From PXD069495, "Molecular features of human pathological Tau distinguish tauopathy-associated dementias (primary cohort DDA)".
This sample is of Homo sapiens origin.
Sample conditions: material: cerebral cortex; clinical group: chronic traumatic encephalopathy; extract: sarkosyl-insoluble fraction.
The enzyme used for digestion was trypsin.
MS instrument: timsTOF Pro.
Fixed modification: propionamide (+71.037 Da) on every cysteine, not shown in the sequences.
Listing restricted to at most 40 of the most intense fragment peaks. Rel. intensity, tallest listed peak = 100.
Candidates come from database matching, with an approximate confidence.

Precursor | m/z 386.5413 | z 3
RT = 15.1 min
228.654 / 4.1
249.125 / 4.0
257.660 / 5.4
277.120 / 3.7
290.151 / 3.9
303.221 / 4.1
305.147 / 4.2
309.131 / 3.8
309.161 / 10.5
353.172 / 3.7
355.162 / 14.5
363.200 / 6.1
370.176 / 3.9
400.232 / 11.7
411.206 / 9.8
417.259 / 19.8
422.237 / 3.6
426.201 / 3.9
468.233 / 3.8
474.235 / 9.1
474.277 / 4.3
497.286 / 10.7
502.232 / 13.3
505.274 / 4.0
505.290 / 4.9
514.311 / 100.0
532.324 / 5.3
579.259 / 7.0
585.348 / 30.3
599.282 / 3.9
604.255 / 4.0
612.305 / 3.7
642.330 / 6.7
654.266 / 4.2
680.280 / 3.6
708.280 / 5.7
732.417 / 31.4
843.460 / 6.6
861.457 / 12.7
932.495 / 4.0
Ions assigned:
int EF-CO 249.125
y4++ 257.660
int EF 277.120
int PGAE 355.162
y3-NH3 400.232
y3 417.259
b5 426.201
y4-NH3 497.286
int PGAEF 502.232
y4 514.311
y5 585.348
y6 732.417
y7-H2O 843.460
y7 861.457
y8 932.495
Peptide candidates:
* APGAEFAPNKR - 99%
Chemical formula: C51H80N16O15 | Calculated monoisotopic mass: 1156.5989 Da | Backbone bonds with an ion: 6 of 10 | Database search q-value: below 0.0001 | From protein: Non-POU domain-containing octamer-binding protein (NONO, Q15233) | Order not shown by the fragments: A1-G3, N9-R11